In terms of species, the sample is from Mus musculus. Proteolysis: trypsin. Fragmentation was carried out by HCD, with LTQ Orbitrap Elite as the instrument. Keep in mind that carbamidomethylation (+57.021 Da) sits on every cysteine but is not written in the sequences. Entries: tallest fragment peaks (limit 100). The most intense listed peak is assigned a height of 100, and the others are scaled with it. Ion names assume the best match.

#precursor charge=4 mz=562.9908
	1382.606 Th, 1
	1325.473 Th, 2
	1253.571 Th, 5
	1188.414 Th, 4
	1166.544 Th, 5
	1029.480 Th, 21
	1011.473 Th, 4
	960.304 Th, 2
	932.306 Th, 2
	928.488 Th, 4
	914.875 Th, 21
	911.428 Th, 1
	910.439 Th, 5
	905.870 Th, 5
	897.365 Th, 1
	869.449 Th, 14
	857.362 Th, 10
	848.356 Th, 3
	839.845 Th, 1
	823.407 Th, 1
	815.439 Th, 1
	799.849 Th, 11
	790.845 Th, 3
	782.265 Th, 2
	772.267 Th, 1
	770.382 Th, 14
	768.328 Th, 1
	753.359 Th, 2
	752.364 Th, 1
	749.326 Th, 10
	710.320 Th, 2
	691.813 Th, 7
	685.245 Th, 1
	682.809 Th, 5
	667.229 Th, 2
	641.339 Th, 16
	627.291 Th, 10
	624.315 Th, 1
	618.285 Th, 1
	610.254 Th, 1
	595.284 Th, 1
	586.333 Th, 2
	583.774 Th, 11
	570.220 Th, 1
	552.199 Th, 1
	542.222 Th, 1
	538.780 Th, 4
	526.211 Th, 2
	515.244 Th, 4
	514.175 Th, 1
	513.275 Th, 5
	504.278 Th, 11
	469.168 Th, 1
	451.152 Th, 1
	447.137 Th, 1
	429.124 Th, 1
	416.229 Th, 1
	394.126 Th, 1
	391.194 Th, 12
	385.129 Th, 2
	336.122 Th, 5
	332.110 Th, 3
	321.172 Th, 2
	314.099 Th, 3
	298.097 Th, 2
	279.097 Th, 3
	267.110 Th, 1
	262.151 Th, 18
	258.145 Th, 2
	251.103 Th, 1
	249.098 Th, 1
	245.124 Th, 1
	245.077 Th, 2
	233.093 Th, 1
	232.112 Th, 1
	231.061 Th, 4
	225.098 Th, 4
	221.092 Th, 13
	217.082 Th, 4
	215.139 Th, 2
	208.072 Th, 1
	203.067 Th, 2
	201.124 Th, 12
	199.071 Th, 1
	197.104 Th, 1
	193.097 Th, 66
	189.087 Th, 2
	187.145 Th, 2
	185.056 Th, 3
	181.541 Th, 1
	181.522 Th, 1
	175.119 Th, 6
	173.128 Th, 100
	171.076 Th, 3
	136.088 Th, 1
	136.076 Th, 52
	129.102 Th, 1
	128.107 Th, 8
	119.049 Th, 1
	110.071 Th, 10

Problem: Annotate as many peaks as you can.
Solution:
m/z 175.119: y1 +R
m/z 262.151: y2 +S
m/z 391.194: y3 +E
m/z 504.278: y4 +I
m/z 641.339: y5 +H
m/z 321.172: y5^2+
m/z 770.382: y6 +E
m/z 869.449: y7 +V
m/z 1029.480: y8 +C
m/z 515.244: y8^2+
m/z 1166.544: y9 +H
m/z 583.774: y9^2+
m/z 1253.571: y10 +S
m/z 627.291: y10^2+
m/z 1382.606: y11 +E
m/z 691.813: y11^2+
m/z 749.326: y12^2+ +D
m/z 799.849: y13^2+ +T
m/z 857.362: y14^2+ +D
m/z 914.875: y15^2+ +D
m/z 610.254: y15^3+
m/z 201.124: b2 +SI
m/z 258.145: b3 +G
m/z 245.124: y2-17
m/z 624.315: y5-17
m/z 752.364: y6-18
m/z 753.359: y6-17
m/z 1011.473: y8-18
m/z 618.285: y10-18^2+
m/z 682.809: y11-18^2+
m/z 790.845: y13-18^2+
m/z 848.356: y14-18^2+
m/z 905.870: y15-18^2+
m/z 173.128: a2
m/z 189.087: internal-DT-28
m/z 193.097: internal-GY-28
m/z 197.104: internal-SH-28
m/z 199.071: internal-DT-18
m/z 203.067: internal-DD-28
m/z 217.082: internal-DT
m/z 221.092: internal-GY
m/z 225.098: internal-SH
m/z 231.061: internal-DD
m/z 245.077: internal-DE
m/z 249.098: internal-EH-18
m/z 251.103: internal-YD-28
m/z 267.110: internal-EH
m/z 279.097: internal-YD
m/z 298.097: internal-HC
m/z 314.099: internal-DDT-18
m/z 332.110: internal-DDT
m/z 336.122: internal-GYD
m/z 385.129: internal-SHC
m/z 394.126: internal-YDD
m/z 447.137: internal-DDTD
m/z 469.168: internal-DESH
m/z 514.175: internal-ESHC
m/z 526.211: internal-HCVE
m/z 110.071: H immonium
m/z 136.076: Y immonium

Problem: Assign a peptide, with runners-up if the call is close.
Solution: SIGYDDTDESHCVEHIESR
Confidence: 99%